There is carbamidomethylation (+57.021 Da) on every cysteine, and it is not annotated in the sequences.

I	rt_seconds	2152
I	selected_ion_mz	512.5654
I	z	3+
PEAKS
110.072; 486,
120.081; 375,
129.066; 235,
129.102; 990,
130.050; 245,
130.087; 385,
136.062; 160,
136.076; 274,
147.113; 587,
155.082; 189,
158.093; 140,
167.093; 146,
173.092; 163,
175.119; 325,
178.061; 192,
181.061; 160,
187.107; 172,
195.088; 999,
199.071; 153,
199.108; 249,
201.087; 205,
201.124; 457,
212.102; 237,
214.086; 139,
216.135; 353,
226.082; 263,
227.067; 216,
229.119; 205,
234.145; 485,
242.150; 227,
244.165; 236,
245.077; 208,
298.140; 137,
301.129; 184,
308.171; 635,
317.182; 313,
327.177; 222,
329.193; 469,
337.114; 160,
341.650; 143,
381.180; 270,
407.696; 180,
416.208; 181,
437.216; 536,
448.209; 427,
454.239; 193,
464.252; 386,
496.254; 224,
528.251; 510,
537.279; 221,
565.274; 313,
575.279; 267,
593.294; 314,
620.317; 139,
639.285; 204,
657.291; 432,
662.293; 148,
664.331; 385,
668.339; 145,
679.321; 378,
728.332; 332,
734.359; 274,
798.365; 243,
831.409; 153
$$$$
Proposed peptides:
  GHLEQNEAEFM(+15.99)SK: 0.99
Monoisotopic mass: 1534.6722 Da | Precursor mass error: +1.4 ppm | Cleavages seen: 11 of 12 | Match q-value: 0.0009 | From protein: Phosphoethanolamine N-methyltransferase 2 (pmt-2, Q22993) | Protein positions: 387-399 | Taxon: Caenorhabditis elegans
Fragment assignments: y1 (147.113), y2 (234.145), y3 (381.180), y4 (528.251), y5 (657.291), y6 (728.332), b2 (195.088), b3 (308.171), b4 (437.216), b5 (565.274), b6 (679.321), y1-H2O (129.102), y1-NH3 (130.087), y2-H2O (216.135), y3-CH4SO (317.182), y4-CH4SO (464.252), y5-CH4SO (593.294), y5-H2O (639.285), y6-CH4SO (664.331), b6-NH3 (662.293), a2 (167.093), a5 (537.279), immonium H (110.072), immonium F (120.081)

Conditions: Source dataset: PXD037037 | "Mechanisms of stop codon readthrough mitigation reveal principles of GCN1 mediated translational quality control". Species listed for the study: Caenorhabditis elegans and Homo sapiens. enzyme=trypsin. MS instrument: Q Exactive HF | fragmentation: HCD.